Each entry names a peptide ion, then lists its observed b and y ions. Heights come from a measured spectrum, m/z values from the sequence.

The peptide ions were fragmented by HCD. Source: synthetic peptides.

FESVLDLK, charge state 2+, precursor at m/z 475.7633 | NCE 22
147.113(2) "y1"
260.197(16) "y2"
277.118(49) "b2"
364.150(5) "b3"
375.224(4) "y3"
463.219(1) "b4"
488.308(8) "y4"
587.376(6) "y5"
674.408(100) "y6"
691.330(4) "b6"
803.451(15) "y7"

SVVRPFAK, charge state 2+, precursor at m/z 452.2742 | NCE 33
147.113(52) "y1"
187.108(23) "b2"
218.150(15) "y2"
221.642(2) "b4++"
270.169(3) "b5++"
286.176(2) "b3"
359.224(7) "y6++"
365.218(4) "y3"
408.758(8) "y7++"
442.277(24) "b4"
462.271(16) "y4"
539.330(3) "b5"
618.372(18) "y5"
686.398(31) "b6"
717.441(100) "y6"
757.436(39) "b7"
816.509(4) "y7"

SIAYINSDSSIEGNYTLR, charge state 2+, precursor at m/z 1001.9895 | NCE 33
175.119(29) "y1"
201.123(61) "b2"
272.160(100) "b3"
288.203(6) "y2"
389.251(10) "y3"
435.224(34) "b4"
723.378(41) "y6"
852.421(57) "y7"
965.505(18) "y8"
1052.537(17) "y9"
1139.569(47) "y10"
1254.596(23) "y11"
1341.628(39) "y12"
1455.671(63) "y13"
1568.755(18) "y14"

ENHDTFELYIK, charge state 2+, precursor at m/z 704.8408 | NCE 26
147.113(24) "y1"
244.093(2) "b2"
260.197(24) "y2"
381.152(15) "b3"
423.260(15) "y3"
493.714(6) "b8++"
496.179(11) "b4"
536.344(11) "y4"
575.246(6) "b9++"
583.298(100) "y9++"
597.226(4) "b5"
640.320(20) "y10++"
665.387(5) "y5"
744.295(4) "b6"
812.455(11) "y6"
873.337(12) "b7"
913.503(20) "y7"
986.421(21) "b8"
1028.530(38) "y8"
1149.485(27) "b9"
1165.589(17) "y9"
1262.569(10) "b10"

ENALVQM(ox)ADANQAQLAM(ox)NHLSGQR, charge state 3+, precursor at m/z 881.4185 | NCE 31
175.119(17) "y1"
244.093(35) "b2"
303.178(4) "y2"
315.130(100) "b3"
360.199(20) "y3"
428.214(30) "b4"
447.231(36) "y4"
479.730(2) "y8++"
515.248(5) "y9++"
527.282(9) "b5"
560.315(20) "y5"
571.790(4) "y10++"
635.820(4) "y11++"
655.341(4) "b6"
671.338(6) "y12++"
697.374(18) "y6"
735.368(4) "y13++"
792.389(10) "y14++"
802.376(1) "b7"
811.417(22) "y7"
827.908(13) "y15++"
873.413(3) "b8"
885.421(8) "y16++"
920.940(17) "y17++"
958.452(15) "y8"
994.457(14) "y18++"
1029.489(25) "y9"
1041.970(4) "b19++"
1058.487(12) "y19++"
1059.478(5) "b10"
1108.021(7) "y20++"
1142.573(17) "y10"
1270.632(13) "y11"
1341.669(12) "y12"
1469.728(4) "y13"
1583.771(4) "y14"
1654.808(2) "y15"
1769.835(2) "y16"

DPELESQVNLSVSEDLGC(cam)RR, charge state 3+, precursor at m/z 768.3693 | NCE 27
175.119(4) "y1"
213.087(19) "b2"
331.182(5) "y5++"
342.130(45) "b3"
455.214(14) "b4"
584.256(13) "b5"
589.783(5) "y10++"
661.356(9) "y5"
703.346(17) "y12++"
752.880(29) "y13++"
816.910(12) "y14++"
860.426(81) "y15++"
898.415(4) "b8"
924.947(100) "y16++"
981.489(54) "y17++"
1046.010(20) "y18++"